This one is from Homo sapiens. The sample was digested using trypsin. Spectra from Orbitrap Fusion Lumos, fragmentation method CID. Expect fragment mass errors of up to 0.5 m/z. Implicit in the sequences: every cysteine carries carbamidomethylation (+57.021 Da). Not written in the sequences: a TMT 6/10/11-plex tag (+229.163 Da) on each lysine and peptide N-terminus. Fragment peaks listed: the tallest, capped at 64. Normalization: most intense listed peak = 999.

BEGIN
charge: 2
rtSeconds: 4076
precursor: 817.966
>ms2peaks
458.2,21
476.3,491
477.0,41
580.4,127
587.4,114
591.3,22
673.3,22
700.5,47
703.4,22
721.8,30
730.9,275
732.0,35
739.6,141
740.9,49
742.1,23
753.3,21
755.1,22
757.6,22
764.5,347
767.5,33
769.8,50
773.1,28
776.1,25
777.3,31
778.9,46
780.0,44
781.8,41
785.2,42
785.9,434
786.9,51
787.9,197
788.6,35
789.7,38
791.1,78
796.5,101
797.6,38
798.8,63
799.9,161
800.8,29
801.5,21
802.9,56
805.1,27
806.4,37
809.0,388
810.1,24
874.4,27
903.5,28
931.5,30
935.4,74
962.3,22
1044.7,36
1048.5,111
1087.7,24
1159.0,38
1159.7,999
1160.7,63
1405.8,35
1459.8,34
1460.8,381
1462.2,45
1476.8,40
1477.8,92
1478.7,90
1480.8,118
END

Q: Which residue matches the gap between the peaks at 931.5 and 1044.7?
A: That is a gap of 113.2, so it matches leucine or isoleucine (L/I) (residue mass 113.1).

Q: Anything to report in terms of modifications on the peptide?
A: No modification to report.

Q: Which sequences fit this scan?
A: KLGSSLDWDR, 0.99

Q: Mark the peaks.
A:
458.2: y3-H2O
476.3: y3
580.4: b7^2+
587.4: b1
591.3: y4
700.5: b2
730.9: b9^2+
739.6: b3-H2O
757.6: b3
809.0: precursor-H2O^2+
931.5: b5
935.4: y8
1044.7: b6
1048.5: y9
1159.7: b7
1160.7: b7 iso1
1460.8: b9